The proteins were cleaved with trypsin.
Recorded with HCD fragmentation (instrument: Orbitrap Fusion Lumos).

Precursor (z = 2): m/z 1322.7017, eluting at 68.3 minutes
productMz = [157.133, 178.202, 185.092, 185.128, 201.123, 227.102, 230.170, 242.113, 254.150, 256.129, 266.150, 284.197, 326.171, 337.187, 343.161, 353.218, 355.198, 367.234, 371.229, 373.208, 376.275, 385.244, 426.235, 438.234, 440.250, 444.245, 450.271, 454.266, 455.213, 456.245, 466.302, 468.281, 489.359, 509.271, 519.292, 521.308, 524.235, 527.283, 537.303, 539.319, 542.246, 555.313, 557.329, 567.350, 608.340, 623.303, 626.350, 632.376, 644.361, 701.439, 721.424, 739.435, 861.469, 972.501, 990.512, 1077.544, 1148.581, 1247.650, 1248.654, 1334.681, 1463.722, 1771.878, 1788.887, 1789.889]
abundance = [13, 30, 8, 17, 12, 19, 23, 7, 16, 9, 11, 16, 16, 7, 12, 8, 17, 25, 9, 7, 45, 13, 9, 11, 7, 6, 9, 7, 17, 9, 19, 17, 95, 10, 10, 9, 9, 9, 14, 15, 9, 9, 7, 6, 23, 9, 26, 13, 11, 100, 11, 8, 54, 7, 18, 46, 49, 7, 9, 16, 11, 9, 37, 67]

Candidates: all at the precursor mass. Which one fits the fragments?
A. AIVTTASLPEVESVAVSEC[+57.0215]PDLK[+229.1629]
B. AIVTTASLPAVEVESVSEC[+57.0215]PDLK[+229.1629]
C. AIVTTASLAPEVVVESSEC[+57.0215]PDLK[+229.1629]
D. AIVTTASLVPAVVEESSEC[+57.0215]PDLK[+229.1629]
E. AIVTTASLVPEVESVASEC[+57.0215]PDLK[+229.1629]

Candidate E. The b and y ion matches total 12 for A, 11 for B, 11 for C, 12 for D and 16 for E.

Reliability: near certain
Peak labels: 157.133 is a2, 185.128 is b2, 201.123 is internal VT, 227.102 is internal PE, 230.170 is tag ion, 284.197 is b3, 326.171 is internal VPE, 367.234 is b4-H2O, 371.229 is internal ASLV, 373.208 is internal VTTA, 376.275 is y1, 385.244 is b4, 455.213 is internal PEVE, 468.281 is b5-H2O, 489.359 is y2, 539.319 is b6-H2O, 542.246 is internal PEVES, 557.329 is b6, 626.350 is b7-H2O, 644.361 is b7, 701.439 is y4, 739.435 is b8-H2O, 861.469 is y5, 972.501 is y6-H2O, 990.512 is y6, 1077.544 is y7, 1148.581 is y8, 1247.650 is y9, 1248.654 is y9 isotope, 1334.681 is y10, 1463.722 is y11, 1788.887 is y14, 1789.889 is y14 isotope